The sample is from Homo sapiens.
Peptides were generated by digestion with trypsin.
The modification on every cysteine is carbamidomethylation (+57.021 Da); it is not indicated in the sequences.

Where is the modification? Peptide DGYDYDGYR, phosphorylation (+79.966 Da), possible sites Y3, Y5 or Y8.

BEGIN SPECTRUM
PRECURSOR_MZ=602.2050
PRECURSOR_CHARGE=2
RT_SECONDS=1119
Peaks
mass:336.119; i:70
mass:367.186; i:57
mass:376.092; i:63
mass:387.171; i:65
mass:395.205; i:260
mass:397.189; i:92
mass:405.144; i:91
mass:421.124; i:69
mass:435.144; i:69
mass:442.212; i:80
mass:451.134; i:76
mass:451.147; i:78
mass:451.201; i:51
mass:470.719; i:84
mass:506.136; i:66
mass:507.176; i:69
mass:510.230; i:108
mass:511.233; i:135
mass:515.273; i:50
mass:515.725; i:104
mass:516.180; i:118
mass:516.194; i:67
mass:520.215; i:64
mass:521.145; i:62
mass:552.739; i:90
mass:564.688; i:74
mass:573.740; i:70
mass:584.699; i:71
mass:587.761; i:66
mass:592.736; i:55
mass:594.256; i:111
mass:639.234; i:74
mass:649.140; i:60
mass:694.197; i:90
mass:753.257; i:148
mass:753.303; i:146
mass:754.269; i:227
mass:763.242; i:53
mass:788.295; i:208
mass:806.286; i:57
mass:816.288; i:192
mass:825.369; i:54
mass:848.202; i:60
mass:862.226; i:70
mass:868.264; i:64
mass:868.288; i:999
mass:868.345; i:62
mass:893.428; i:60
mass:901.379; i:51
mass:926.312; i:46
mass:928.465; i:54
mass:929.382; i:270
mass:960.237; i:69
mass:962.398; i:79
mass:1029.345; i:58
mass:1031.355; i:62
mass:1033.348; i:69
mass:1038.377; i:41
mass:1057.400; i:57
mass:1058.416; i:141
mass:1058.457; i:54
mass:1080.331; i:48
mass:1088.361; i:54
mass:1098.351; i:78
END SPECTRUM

Y5 bears the modification, and the peptide is DGYDY(ph)DGYR. There is a fit between b4 at 451.147, y5 at 753.257 and y6 at 868.288 and Y5, and none between b4 at 451.147, y5 at 753.257 and y6 at 868.288 and Y3. Localization to Y5 is in line with y3 at 395.205 and y4 at 510.230; localization to Y8 is not.

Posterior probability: 99%
Assigned peaks:
m/z 868.288: y6
m/z 395.205: y3
m/z 753.257: y5
m/z 516.180: y7++
m/z 510.230: y4
m/z 451.147: b4
m/z 336.119: b3
m/z 507.176: y7-H2O++
m/z 1031.355: y7
m/z 848.202: b7-H2O
m/z 1088.361: y8